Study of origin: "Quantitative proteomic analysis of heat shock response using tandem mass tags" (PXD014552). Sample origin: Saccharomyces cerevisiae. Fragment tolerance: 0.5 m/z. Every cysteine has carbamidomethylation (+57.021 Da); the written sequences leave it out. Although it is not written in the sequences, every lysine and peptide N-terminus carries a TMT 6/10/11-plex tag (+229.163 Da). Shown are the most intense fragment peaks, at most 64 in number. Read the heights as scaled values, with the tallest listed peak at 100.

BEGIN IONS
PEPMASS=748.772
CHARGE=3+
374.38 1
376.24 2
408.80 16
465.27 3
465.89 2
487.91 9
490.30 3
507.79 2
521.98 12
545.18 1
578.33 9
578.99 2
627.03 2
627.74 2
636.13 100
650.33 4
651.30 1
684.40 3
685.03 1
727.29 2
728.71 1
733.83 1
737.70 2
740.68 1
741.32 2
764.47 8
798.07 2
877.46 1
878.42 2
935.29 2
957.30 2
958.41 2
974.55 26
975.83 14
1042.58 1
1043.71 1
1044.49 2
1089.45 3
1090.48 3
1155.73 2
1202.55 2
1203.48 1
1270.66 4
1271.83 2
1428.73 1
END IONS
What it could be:
* KNDLILDPINCNK | 99%
Mods: only the fixed ones | Share of listed intensity explained: 79% | Cleavages seen: 10 of 12 | From protein: Translation initiation factor eIF2B subunit gamma (GCD1, P09032) | Protein positions: 346-358 | Taxon: Saccharomyces cerevisiae
Peak assignments:
- y1+, 376.24
- b3++, 408.80
- b4++, 465.27
- y6++, 487.91
- y2+, 490.30
- b5++, 521.98
- b6++, 578.33
- b7-H2O++, 627.03
- b7++, 636.13
- y3+, 650.33
- y3+ 13C, 651.30
- y4+, 764.47
- b10++, 798.07
- y5+, 877.46
- y6+, 974.55
- y7+, 1089.45
- b6+, 1155.73
- b7+, 1270.66
- b7+ 13C, 1271.83